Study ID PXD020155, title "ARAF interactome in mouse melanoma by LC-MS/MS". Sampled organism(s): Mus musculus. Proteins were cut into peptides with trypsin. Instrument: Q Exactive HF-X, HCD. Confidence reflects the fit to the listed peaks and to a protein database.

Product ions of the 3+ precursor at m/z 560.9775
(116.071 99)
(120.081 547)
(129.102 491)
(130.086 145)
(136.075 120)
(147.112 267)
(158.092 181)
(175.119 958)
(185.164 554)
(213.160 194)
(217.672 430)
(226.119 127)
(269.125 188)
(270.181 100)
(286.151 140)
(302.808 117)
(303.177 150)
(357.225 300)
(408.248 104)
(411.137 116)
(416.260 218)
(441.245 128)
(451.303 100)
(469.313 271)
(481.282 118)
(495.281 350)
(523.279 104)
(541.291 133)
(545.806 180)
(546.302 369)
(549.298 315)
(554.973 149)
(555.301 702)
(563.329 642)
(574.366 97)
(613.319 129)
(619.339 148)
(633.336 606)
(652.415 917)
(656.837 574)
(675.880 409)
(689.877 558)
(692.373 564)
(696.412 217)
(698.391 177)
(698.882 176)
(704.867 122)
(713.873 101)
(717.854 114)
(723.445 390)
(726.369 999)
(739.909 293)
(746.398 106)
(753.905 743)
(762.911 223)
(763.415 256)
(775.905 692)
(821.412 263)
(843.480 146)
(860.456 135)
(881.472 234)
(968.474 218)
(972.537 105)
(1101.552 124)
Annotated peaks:
y1 +R 175.119
y2 +Q 303.177
y3 +L 416.260
y4 +F 563.329
y5 +E 692.373
y6 +E 821.412
y7 +F 968.474
y9(2+) +TR 613.319
y10(2+) +S 656.837
y12(3+) +VR 523.279
b2 +LV 213.160
b6(2+) 357.225
b8(2+) +FE 495.281
b10(2+) +EF 633.336
b11(2+) +L 689.877
b12(2+) +Q 753.905
y1-NH3 158.092
y2-NH3 286.151
y4-NH3 546.302
y11-NH3(2+) 726.369
y12-NH3(2+) 775.905
b6-NH3 696.412
b7-NH3 843.480
a2 185.164
precursor-H2O(3+) 554.973
precursor-NH3(3+) 555.301
immonium F 120.081
Putative peptide: LVRSTRFEEFLQR - 0.99
Modifications: none; Molecular formula: C75H121N23O21; Monoisotopic mass: 1679.9107 Da; Error: -0.0 ppm; Share of listed intensity explained: 59%; Cleavages seen: 11 of 12; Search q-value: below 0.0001; Source protein: 2-oxoglutarate dehydrogenase complex component E1 (Ogdh, Q60597); Organism: Mus musculus; Measured neutral mass: 1679.911 Da